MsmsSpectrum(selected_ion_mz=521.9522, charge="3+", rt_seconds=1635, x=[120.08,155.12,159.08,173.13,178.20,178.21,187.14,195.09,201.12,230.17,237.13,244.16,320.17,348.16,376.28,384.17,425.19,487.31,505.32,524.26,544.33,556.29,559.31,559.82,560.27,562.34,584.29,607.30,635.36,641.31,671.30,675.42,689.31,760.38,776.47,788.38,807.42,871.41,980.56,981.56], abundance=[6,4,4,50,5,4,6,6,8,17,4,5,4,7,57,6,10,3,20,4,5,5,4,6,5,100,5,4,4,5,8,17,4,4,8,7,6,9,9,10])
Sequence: TVM[Oxidation]VHGFTLGEK[TMT6plex] (secure)
Modified residues: oxidation on M3 and a TMT 6/10/11-plex tag on K12
Error: +1.2 ppm
Explained intensity: 83%
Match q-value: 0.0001
Protein: Isoleucine--tRNA ligase, mitochondrial (Iars2, Q8BIJ6)
Location: 650-661
Taxon: Mus musculus
Measured neutral mass: 1562.835 Da
Stretches of unproven order: T1-V2
Assignments: imm(F) = 120.08, a2 = 173.13, internal HG = 195.09, b2 = 201.12, intact tag = 230.17, internal VH = 237.13, y2-H2O++ = 244.16, b3 = 348.16, y1 = 376.28, internal M[Oxidation]VH = 384.17, y2-H2O = 487.31, y2 = 505.32, y3-H2O = 544.33, a5 = 556.29, y8++ = 559.31, y3 = 562.34, b5 = 584.29, b6 = 641.31, y4 = 675.42, a7 = 760.38, y5 = 776.47, b7 = 788.38, b8-H2O = 871.41, y7 = 980.56, y7 13C = 981.56

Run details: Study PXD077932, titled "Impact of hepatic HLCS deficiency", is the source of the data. Sample species: Mus musculus. For digestion, trypsin was used. Spectra were acquired by HCD fragmentation; the instrument was Orbitrap Fusion Lumos.